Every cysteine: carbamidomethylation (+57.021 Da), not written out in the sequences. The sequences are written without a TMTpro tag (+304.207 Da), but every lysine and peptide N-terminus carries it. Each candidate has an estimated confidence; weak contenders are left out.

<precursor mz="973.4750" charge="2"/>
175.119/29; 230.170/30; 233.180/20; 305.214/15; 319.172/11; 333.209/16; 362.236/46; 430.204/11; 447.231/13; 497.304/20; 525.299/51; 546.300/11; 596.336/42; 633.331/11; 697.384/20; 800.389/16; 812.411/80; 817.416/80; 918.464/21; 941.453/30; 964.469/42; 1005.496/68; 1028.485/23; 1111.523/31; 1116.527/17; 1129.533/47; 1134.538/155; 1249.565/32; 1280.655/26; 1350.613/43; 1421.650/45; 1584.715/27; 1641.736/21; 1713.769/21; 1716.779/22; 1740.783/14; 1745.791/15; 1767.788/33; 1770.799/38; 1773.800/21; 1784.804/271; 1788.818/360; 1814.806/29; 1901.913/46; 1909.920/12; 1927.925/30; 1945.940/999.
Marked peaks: {"175.119": "y1 +R", "319.172": "y3 +GS", "447.231": "y4 +Q", "546.300": "y5 +V", "633.331": "y6 +S", "817.416": "y8 +PS", "918.464": "y9 +T", "1005.496": "y10 +S", "1134.538": "y11 +E", "1249.565": "y12 +D", "1350.613": "y13 +T", "1421.650": "y14 +A", "1584.715": "y15 +Y", "362.236": "b1 +G", "525.299": "b2 +Y", "596.336": "b3 +A", "697.384": "b4 +T", "812.411": "b5 +D", "941.453": "b6 +E", "1028.485": "b7 +S", "1129.533": "b8 +T", "430.204": "y4-NH3", "800.389": "y8-NH3", "1116.527": "y11-H2O", "1111.523": "b8-H2O", "497.304": "a2", "964.469": "parent-H2O²⁺", "1945.940": "parent", "305.214": "intact tag"}
Best candidate: GYATDESTPSSVQGSR (prob. 99%)
Elemental formula: C74[13C]7H129N21[15N]2O32 | Bonds covered: 13 of 15 | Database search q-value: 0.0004 | From protein: Fragile X mental retardation syndrome-related protein 1 isoform X1 (FXR1, A0A9F2QU27) | Location: 395-410 | Species: Python bivittatus

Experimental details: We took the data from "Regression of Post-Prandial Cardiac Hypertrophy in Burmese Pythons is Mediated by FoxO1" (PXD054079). The sample originates from Python bivittatus. Sample conditions: material: heart ventricle tissue; mixed: pooled feeding timepoints (TMT multiplex). Protease for the digest: trypsin. Spectrometer: Q Exactive HF-X. Charge deconvolution was applied to those fragments whose charge was readable.